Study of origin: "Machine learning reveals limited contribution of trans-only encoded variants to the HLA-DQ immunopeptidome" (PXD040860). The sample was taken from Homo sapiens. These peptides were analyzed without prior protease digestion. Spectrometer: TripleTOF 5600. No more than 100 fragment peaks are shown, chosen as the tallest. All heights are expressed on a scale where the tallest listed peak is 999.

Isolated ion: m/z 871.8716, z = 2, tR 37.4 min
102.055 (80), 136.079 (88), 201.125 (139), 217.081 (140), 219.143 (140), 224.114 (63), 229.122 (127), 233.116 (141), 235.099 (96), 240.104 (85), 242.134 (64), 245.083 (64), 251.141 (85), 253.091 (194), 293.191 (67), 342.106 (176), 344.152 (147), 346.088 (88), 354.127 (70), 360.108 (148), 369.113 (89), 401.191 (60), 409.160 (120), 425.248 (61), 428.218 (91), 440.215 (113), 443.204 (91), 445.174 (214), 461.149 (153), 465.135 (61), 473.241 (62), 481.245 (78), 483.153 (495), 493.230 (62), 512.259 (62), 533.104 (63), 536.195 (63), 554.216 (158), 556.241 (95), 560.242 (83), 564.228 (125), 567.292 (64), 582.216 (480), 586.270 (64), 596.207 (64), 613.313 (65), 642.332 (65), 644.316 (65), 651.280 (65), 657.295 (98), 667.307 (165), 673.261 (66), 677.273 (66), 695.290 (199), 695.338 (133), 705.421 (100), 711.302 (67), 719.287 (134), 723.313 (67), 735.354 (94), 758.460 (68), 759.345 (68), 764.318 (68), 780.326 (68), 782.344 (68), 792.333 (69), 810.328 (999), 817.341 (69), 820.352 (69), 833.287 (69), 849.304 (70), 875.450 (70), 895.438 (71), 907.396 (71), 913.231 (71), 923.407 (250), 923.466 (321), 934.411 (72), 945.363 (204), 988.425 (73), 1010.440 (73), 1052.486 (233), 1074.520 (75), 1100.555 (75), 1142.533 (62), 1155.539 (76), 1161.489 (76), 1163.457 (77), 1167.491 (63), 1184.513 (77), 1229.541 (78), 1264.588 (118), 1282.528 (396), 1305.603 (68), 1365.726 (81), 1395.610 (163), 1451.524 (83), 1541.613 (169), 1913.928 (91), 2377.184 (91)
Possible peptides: {"HDDDVIDIEDDLDDV": "99%"}
Elemental formula: C71H107N17O34; Theoretical neutral mass: 1741.7166 Da; Precursor mass error: +6.9 ppm; Cleavages seen: 11 of 14; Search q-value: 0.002; Protein: Calnexin (CANX, P27824); Observed mass: 1741.729 Da
Peak annotations: 233.12 -> y2 +DV | 820.35 -> y7 | 1161.49 -> y10 +IDI | 253.09 -> b2 +HD | 483.15 -> b4 +DD | 582.22 -> b5 +V | 695.29 -> b6 +I | 810.33 -> b7 +D | 923.41 -> b8 +I | 1052.49 -> b9 +E | 1167.49 -> b10 +D | 1282.53 -> b11 +D | 1395.61 -> b12 +L | 443.20 -> y4-H2O | 673.26 -> y6-H2O | 465.14 -> b4-H2O | 564.23 -> b5-H2O | 677.27 -> b6-H2O | 792.33 -> b7-H2O | 667.31 -> a6 | 782.34 -> a7 | 344.15 -> int. DDL | 346.09 -> int. DDD | 360.11 -> int. EDD | 102.06 -> imm(E)